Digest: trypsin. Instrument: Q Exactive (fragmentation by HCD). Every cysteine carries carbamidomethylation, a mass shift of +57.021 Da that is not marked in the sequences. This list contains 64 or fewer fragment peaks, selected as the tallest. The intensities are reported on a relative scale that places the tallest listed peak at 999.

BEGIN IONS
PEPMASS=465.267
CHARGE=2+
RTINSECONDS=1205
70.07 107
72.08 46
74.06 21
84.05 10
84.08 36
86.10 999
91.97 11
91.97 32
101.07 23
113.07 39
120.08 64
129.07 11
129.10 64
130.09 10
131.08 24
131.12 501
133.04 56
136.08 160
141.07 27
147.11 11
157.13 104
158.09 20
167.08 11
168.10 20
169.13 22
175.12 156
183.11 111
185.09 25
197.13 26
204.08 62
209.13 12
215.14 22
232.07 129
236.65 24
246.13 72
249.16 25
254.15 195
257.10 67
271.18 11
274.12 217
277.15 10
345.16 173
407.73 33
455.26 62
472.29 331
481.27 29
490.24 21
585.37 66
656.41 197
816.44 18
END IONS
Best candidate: LCAIPSLR
Match probability: 0.99
Other possibilities: none
PTMs: only the fixed ones
Elemental formula: C40H72N12O11S
Backbone bonds with an ion: 5 of 7
Measured neutral mass: 928.519 Da
Residues the ladder does not order: P5-L7
Explained peaks: immonium L/I = 86.10 | y4 = 472.29 | b2 = 274.12 | y6 = 656.41 | b3 = 345.16 | y1 = 175.12 | int. CA = 232.07 | immonium P = 70.07 | a2 = 246.13 | y5 = 585.37 | int. CA-CO = 204.08 | y4-NH3 = 455.26 | immonium C(cam) = 133.04 | int. PS = 185.09 | y4 2+ = 236.65 | y1-NH3 = 158.09 | y7 = 816.44 | y2-NH3 = 271.18 | int. PS-H2O = 167.08